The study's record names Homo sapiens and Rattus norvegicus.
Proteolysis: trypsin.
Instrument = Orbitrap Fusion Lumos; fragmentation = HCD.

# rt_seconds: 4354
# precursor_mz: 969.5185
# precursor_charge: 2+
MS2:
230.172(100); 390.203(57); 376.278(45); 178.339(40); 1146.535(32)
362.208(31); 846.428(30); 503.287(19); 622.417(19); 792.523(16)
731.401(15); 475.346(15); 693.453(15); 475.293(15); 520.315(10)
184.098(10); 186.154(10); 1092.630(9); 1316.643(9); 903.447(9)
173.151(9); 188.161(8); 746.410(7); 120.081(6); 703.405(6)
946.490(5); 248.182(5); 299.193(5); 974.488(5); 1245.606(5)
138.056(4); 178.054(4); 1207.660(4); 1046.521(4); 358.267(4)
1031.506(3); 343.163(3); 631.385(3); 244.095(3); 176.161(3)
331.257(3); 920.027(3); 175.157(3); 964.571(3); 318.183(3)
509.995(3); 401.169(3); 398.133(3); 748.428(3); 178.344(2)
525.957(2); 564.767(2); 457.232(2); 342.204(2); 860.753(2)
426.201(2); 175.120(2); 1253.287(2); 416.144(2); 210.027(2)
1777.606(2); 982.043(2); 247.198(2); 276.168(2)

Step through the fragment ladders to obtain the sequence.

Taking the precursor at m/z 969.5185 with its charge of 2+, we get a neutral mass of 1937.022 Da.

Starting from water plus a proton (19.018), the y series reads from the C-terminus:
y1 376.278: +357.260 = K(+229.16)
y2 475.346: +99.068 = V
y3 622.417: +147.071 = F
y4 693.453: +71.036 = A
y5 792.523: +99.070 = V
y7 964.571: +172.048 = a gap (could be D + G, in either order)
y ion 1092.630: +128.059 = a gap (could be Q, or A + G, in either order)
y ion 1207.660: +115.030 = D
Step from the final y ion to the whole peptide (MH+): 730.37 = a stretch that the mass alone does not identify

Here is the b series, read from the N-terminus and starting from a proton (1.007):
b1 390.203: +389.196 = C(+57.02) with the terminal +229.16
b2 503.287: +113.084 = L/I
b ion 731.401: +228.114 = a gap (could be D + L/I, or E + V, in either order)
b ion 846.428: +115.027 = D
b ion 903.447: +57.019 = G
b ion 974.488: +71.041 = A
b ion 1031.506: +57.018 = G
b ion 1146.535: +115.029 = D
b ion 1245.606: +99.071 = V
b ion 1316.643: +71.037 = A
From the end of the b ladder to the whole peptide (MH+, less water): 603.38 = a stretch that the mass alone does not identify

Sequence with mass gaps: [TMT6plex]-C[Carbamidomethyl]L(228.114 Da)DGAGDVAFVK[TMT6plex]. L is written for L/I.

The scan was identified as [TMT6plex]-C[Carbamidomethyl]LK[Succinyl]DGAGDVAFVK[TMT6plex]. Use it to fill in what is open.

Gap 228.114 -> K[Succinyl] (228.111)
Peptide mass: 1937.033 Da (calculated).

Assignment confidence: high, 90%
Fragment annotation: 120.08 Imm-F; 230.17 whole tag; 244.10 internal DGA; 318.18 internal VAF; 342.20 internal LK[Succinyl]; 343.16 internal AGDV; 358.27 y1-H2O; 362.21 a1; 376.28 y1; 390.20 b1; 401.17 internal K[Succinyl]DG; 457.23 internal LK[Succinyl]D; 475.29 a2; 475.35 y2; 503.29 b2; 564.77 b8-H2O(2+); 622.42 y3; 693.45 y4; 703.41 a3; 731.40 b3; 792.52 y5; 846.43 b4; 903.45 b5; 946.49 a6; 964.57 y7; 974.49 b6; 1031.51 b7; 1092.63 y9; 1146.54 b8; 1207.66 y10; 1245.61 b9; 1316.64 b10